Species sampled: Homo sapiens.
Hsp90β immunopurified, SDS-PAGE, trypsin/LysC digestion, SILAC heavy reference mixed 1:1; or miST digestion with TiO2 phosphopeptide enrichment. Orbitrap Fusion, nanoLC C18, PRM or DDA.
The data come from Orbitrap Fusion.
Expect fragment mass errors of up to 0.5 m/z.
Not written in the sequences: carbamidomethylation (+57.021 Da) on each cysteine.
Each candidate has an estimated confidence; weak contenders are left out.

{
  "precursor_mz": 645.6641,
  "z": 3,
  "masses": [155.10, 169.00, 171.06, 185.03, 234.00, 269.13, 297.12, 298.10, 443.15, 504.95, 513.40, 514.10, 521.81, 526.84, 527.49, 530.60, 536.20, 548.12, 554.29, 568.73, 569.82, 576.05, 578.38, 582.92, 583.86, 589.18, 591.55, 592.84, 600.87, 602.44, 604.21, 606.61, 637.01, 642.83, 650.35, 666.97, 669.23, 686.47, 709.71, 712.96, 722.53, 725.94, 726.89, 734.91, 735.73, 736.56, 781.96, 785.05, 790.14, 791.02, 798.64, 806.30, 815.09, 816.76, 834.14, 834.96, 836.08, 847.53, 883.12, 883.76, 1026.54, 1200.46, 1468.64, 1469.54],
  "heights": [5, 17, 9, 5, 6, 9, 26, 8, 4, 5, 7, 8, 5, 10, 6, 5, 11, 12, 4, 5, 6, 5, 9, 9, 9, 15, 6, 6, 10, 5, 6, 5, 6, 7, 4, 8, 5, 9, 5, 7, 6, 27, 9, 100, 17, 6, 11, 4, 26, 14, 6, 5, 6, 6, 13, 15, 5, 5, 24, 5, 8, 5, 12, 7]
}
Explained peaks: 155.10 (y1 +K[+8.0142]), 269.13 (y2 +N), 1026.54 (y9), 578.38 (y10^2 +E), 642.83 (y11^2 +E), 686.47 (y12^2 +S), 1468.64 (y13 +P), 734.91 (y13^2), 883.12 (y16^2 +PAQ), 589.18 (y16^3), 171.06 (b2 +VA), 834.14 (b16^2), 725.94 (y13-H2O^2), 790.14 (y14-H2O^2), 536.20 (a6), 1469.54 (y13 iso1)
Putative peptide: VAPAQPSEEGPGR[+10.0083]K[+8.0142]DENK[+8.0142] - 99%
Modifications: a heavy SILAC label on R13, a heavy SILAC label on K14 and a heavy SILAC label on K18
Calculated mass: 1933.9704 Da
Matched intensity: 45%
Stretches of unproven order: V1-A2, P3-Q5, G10-E16